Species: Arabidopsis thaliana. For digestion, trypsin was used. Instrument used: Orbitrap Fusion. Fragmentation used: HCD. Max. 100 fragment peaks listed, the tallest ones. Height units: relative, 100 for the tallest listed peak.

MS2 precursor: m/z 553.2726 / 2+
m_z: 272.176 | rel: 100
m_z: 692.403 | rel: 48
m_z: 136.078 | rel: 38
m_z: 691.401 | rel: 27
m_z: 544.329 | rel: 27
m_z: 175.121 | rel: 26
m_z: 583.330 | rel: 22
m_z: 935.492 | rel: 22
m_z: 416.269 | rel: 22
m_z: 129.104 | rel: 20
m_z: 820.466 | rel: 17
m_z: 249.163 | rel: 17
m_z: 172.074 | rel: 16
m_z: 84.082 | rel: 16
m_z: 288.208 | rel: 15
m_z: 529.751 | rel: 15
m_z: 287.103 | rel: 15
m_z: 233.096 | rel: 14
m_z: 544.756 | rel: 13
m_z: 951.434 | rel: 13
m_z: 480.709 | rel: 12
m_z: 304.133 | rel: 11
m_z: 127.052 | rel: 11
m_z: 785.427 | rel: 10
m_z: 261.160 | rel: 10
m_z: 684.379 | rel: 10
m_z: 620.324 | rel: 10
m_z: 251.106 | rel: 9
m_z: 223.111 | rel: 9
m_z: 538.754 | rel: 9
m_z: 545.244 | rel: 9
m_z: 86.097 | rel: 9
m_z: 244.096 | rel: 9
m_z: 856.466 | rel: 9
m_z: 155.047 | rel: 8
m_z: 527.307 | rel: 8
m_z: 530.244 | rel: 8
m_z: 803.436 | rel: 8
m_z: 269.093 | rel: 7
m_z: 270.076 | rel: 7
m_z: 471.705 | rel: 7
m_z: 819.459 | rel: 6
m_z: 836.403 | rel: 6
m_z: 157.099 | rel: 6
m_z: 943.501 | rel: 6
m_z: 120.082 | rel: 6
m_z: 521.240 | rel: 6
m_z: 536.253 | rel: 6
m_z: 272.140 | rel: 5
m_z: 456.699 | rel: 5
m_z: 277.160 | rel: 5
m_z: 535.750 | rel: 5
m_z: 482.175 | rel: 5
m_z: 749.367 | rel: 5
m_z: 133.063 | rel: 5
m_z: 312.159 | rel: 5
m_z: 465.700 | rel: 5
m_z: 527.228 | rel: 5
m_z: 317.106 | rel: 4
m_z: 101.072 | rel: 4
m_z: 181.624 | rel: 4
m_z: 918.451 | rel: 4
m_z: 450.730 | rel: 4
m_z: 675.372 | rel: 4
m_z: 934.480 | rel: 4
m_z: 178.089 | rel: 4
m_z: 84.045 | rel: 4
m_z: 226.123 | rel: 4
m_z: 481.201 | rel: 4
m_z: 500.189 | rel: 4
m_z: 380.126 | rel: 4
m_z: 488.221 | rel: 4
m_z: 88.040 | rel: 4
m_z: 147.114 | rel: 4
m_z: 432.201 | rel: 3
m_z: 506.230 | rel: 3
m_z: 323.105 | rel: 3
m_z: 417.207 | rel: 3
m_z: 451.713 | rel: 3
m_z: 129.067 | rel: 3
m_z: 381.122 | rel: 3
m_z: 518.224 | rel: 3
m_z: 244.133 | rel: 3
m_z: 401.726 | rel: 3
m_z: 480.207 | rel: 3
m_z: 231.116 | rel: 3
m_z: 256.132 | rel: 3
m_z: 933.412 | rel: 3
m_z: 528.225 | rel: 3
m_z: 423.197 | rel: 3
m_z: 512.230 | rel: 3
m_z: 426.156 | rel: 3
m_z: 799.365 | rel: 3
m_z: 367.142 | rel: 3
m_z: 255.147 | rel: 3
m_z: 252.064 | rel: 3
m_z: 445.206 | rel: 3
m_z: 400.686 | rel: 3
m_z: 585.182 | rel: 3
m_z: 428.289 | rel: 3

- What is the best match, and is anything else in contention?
  GNDQFQQLR
Probability correct: 0.99

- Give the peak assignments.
  84.045,Q-NH3 immonium
86.097,L/I immonium
88.040,D immonium
101.072,Q immonium
120.082,F immonium
155.047,b2-NH3
172.074,b2
175.121,y1
269.093,b3-H2O
270.076,b3-NH3
287.103,b3
288.208,y2
416.269,y3
527.307,y4-NH3
544.329,y4
691.401,y5
819.459,y6
934.480,y7
Further peaks fit a co-eluting peptide: GVDSESFNPR, 2+, precursor 554.26. Ions: b2 157.099, y2 272.176, y5 620.324, y6 749.367, y7 836.403, b9 933.412, y8 951.434